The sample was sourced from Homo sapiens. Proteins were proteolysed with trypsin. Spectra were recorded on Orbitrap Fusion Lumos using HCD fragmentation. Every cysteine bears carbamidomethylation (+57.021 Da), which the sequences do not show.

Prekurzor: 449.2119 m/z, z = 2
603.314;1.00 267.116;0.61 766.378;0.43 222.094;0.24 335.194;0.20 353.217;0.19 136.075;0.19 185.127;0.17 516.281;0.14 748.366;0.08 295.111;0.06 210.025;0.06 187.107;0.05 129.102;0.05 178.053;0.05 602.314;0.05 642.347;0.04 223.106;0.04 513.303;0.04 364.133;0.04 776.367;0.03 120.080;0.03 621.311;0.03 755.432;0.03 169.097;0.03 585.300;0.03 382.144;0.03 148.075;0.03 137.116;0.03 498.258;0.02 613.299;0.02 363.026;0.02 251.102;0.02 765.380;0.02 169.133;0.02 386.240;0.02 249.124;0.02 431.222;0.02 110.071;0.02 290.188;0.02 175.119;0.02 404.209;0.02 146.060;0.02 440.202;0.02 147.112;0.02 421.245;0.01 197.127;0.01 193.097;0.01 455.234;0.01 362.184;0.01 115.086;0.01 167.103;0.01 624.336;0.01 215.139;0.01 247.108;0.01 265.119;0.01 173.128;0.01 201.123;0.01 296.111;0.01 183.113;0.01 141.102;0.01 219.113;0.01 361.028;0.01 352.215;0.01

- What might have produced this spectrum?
  MYSYPAR(+10.01)
Chance of being right: 99%

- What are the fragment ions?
  185.13 = y1, 353.22 = y3, 516.28 = y4, 603.31 = y5, 766.38 = y6, 295.11 = b2, 382.14 = b3, 585.30 = y5-18, 748.37 = y6-18, 364.13 = b3-18, 267.12 = a2, 440.20 = precursor-18^2+, 141.10 = internal-PA-28, 169.10 = internal-PA, 223.11 = internal-YS-28, 251.10 = internal-YS, 136.08 = Y immonium

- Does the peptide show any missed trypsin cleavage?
  Zero missed sites.